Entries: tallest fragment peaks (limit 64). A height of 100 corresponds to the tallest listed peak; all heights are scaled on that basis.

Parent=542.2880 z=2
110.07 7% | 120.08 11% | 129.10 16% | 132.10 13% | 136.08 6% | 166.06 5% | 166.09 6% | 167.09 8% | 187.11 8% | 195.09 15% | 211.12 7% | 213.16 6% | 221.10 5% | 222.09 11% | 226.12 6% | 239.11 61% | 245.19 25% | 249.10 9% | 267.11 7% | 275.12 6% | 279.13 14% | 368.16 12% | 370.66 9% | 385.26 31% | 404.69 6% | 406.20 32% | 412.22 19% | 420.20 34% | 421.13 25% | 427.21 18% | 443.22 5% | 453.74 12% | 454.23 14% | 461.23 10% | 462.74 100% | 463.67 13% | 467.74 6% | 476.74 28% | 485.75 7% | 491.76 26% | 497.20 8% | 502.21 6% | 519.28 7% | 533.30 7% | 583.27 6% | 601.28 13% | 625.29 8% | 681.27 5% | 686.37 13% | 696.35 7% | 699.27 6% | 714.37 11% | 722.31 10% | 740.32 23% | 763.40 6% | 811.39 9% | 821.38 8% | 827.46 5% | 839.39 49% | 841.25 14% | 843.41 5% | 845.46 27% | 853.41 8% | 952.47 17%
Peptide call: THEEKDVLL
Reliability: 99%
Elemental formula: C47H78N12O17
Monoisotopic mass: 1082.5608 Da
Neutral mass: 1082.561 Da
Fragment annotation:
110.07 7% <imm H> | 120.08 11% <none> | 129.10 16% <none> | 132.10 13% <y1> | 136.08 6% <none> | 166.06 5% <none> | 166.09 6% <none> | 167.09 8% <none> | 187.11 8% <none> | 195.09 15% <none> | 211.12 7% <a2> | 213.16 6% <VL internal> | 221.10 5% <b2-H2O> | 222.09 11% <none> | 226.12 6% <none> | 239.11 61% <b2> | 245.19 25% <y2> | 249.10 9% <HE-H2O internal> | 267.11 7% <HE internal> | 275.12 6% <none> | 279.13 14% <none> | 368.16 12% <b3> | 370.66 9% <b6++> | 385.26 31% <none> | 404.69 6% <none> | 406.20 32% <none> | 412.22 19% <none> | 420.20 34% <b7++> | 421.13 25% <none> | 427.21 18% <none> | 443.22 5% <none> | 453.74 12% <none> | 454.23 14% <none> | 461.23 10% <none> | 462.74 100% <none> | 463.67 13% <none> | 467.74 6% <b8-H2O++> | 476.74 28% <b8++> | 485.75 7% <none> | 491.76 26% <y8++> | 497.20 8% <b4> | 502.21 6% <EEKD internal> | 519.28 7% <none> | 533.30 7% <none> | 583.27 6% <none> | 601.28 13% <none> | 625.29 8% <b5> | 681.27 5% <none> | 686.37 13% <none> | 696.35 7% <none> | 699.27 6% <none> | 714.37 11% <none> | 722.31 10% <b6-H2O> | 740.32 23% <b6> | 763.40 6% <none> | 811.39 9% <a7> | 821.38 8% <b7-H2O> | 827.46 5% <y7-H2O> | 839.39 49% <b7> | 841.25 14% <none> | 843.41 5% <none> | 845.46 27% <y7> | 853.41 8% <none> | 952.47 17% <b8>

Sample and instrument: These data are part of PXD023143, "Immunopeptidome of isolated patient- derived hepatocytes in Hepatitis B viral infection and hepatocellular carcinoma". The sample comes from Homo sapiens. Recorded for this sample: extract: HLA-I bound peptides (immunoprecipitation). Undigested sample; no protease applied. The instrument in this experiment was Orbitrap Fusion Lumos; ions were fragmented by HCD.